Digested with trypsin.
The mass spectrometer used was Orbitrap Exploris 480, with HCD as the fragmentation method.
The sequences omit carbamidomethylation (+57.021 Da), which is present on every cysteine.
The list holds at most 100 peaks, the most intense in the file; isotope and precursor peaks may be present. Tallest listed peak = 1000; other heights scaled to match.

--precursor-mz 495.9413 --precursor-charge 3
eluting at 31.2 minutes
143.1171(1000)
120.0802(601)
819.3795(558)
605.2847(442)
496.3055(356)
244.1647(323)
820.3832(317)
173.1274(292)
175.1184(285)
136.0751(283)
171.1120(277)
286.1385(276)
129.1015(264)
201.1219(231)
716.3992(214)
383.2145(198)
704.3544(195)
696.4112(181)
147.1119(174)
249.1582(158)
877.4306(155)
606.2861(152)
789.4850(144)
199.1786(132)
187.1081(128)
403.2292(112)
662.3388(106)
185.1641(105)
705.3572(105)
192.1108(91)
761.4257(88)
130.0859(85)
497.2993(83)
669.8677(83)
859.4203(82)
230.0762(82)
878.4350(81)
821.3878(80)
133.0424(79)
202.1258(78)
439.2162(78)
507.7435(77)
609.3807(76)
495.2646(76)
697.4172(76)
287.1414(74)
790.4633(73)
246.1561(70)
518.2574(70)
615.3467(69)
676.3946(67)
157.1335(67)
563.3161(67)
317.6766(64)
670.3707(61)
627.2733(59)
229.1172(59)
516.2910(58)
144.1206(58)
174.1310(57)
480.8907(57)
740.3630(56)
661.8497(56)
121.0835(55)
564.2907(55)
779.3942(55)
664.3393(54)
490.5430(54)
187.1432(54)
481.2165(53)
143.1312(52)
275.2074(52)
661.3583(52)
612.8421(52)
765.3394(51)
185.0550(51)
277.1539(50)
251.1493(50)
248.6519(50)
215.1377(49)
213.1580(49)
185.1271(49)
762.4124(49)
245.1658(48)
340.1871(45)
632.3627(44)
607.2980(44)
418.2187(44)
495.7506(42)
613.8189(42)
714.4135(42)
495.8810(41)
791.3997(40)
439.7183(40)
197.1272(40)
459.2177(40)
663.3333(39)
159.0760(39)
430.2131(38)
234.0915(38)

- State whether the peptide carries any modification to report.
  No modification to report.

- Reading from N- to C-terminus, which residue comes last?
  Arginine, R.

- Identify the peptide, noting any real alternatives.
  FNRPFQSIIHAR
Match probability: 0.99
Competing matches: none

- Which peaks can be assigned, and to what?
  y1	175.1184
y2	246.1561
y3	383.2145
y3²⁺	192.1108
y4²⁺	248.6519
y5	609.3807
y6	696.4112
y10²⁺	612.8421
y11²⁺	669.8677
b3	418.2187
b5	662.3388
b7	877.4306
b7²⁺	439.2162
y11-NH3²⁺	661.3583
b7-H2O	859.4203
b7-H2O²⁺	430.2131
F immonium	120.0802
F immonium isotope	121.0835
b7²⁺ isotope	439.7183
y11²⁺ isotope	670.3707
y6 isotope	697.4172
b7 isotope	878.4350

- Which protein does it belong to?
  Mitogen-activated protein kinase pmk-1 (pmk-1, Q17446), residues 66 to 77.

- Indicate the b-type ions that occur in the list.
  b3, b5 and b7.